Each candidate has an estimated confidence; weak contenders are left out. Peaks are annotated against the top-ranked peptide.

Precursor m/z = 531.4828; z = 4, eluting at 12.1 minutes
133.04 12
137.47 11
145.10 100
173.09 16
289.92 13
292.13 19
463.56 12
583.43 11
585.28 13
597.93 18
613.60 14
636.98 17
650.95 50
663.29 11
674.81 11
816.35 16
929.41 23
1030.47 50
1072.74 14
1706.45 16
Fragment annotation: 292.13 (y2), 929.41 (y7), 1030.47 (y8), 650.95 (y17+++), 173.09 (b2), 663.29 (b6), 145.10 (a2), 133.04 (immonium C(cam))
Putative IDs:
#1 TAC[+57.0215]SRSC[+57.0215]GGGVTSQERHC[+57.0215]L (good)
Modifications: carbamidomethylation on C3, carbamidomethylation on C7 and carbamidomethylation on C18; Calculated monoisotopic mass: 2121.9102 Da; Mass error: -3.8 ppm; Cleavages seen: 5 of 18; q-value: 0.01; Protein: ADAMTS-like protein 2 (Adamtsl2, Q7TSK7); Protein positions: 57-75; Neutral mass: 2121.902 Da; Residues whose order the peaks leave open: T1-A2, C3-S6, C7-V11, S13-H17, C18-L19

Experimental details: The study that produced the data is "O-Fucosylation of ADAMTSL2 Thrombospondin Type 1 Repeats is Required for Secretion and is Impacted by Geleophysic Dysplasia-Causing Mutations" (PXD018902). Species of origin: Mus musculus. Digestion was done with chymotrypsin. Instrument: Q Exactive; fragmentation: HCD.